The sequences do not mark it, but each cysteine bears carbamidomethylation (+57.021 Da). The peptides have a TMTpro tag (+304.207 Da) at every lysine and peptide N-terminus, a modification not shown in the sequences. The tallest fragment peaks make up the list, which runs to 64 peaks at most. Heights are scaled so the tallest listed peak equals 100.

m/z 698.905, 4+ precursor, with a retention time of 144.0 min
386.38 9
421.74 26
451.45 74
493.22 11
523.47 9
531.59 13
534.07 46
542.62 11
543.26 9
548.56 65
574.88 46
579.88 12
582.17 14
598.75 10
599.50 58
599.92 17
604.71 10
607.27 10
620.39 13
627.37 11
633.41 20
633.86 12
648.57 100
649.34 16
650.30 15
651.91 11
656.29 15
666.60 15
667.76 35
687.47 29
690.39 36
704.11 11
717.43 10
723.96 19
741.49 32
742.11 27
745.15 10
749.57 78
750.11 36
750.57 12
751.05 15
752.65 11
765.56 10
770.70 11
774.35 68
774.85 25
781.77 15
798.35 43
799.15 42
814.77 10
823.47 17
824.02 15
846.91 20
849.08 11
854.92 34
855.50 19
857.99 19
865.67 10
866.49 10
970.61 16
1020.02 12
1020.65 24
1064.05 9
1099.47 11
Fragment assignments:
  451.45 y1
  666.60 y3
  865.67 y5
  574.88 y8(2+)
  648.57 y9(2+)
  741.49 y10(2+)
  798.35 y11(2+)
  854.92 y12(2+)
  749.57 b11(2+)
  1064.05 b17(2+)
  823.47 b5-H2O or b12(2+)
Proposed peptide: QIPVVGSVLNWFSPVQASQK
Estimated probability: 99%
Modifications: only the fixed ones | Calculated mass: 2791.5882 Da | Matched intensity: 31% | Bonds covered: 8 of 19 | From protein: Pyridoxal-dependent decarboxylase domain-containing protein 1 (Pdxdc1, Q99K01) | Residues: 640-659 | Precursor neutral mass: 2791.591 Da | Order not shown by the fragments: Q1-V8, S13-V15, Q16-A17, S18-Q19

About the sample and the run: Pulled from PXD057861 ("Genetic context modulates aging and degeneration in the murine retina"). Species: Mus musculus. Sample details: material: retina; mixed conditions: nine mouse strains at 4, 12 and 18 months, both sexes, plus pooled carrier channel. The protease used was trypsin. MS2 spectra: CID, acquired on Orbitrap Eclipse. Fragment m/z values are accurate only to about 0.5.